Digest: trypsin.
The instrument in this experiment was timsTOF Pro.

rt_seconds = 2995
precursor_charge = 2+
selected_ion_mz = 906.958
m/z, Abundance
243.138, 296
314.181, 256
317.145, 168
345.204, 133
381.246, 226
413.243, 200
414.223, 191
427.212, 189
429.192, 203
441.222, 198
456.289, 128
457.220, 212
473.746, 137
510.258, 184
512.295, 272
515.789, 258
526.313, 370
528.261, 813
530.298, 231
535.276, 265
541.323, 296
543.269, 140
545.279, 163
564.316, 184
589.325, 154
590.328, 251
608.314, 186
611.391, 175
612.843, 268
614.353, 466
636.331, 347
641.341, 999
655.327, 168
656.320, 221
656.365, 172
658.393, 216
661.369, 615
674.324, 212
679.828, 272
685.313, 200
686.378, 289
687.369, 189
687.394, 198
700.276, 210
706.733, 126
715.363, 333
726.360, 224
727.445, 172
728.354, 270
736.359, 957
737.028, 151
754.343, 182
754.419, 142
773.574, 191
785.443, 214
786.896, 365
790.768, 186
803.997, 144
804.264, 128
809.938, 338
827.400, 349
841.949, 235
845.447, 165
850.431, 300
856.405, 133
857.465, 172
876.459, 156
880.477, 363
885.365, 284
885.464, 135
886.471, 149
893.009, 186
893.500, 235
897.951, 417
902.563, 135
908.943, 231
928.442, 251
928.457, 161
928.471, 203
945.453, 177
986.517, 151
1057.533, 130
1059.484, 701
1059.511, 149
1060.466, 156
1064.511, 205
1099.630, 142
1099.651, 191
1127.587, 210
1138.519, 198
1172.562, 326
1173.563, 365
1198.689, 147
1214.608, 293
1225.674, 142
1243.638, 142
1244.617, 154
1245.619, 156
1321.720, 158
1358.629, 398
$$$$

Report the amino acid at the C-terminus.
R = arginine.

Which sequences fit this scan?
IEVIDAIMTTAQSHQR
Reliability: very high

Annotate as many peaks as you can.
641.34 -> b6, 736.36 -> y13^2, 897.95 -> p-H2O^2, 1358.63 -> y12, 1173.56 -> y10+i, 827.40 -> y7, 1172.56 -> y10, 850.43 -> y15^2, 243.14 -> b2, 679.83 -> y12^2, 726.36 -> y6, 655.33 -> y5, 928.46 -> y8, 986.52 -> b9, 886.47 -> b8+i, 1059.51 -> y9, 754.42 -> b7, 1243.64 -> y11, 885.46 -> b8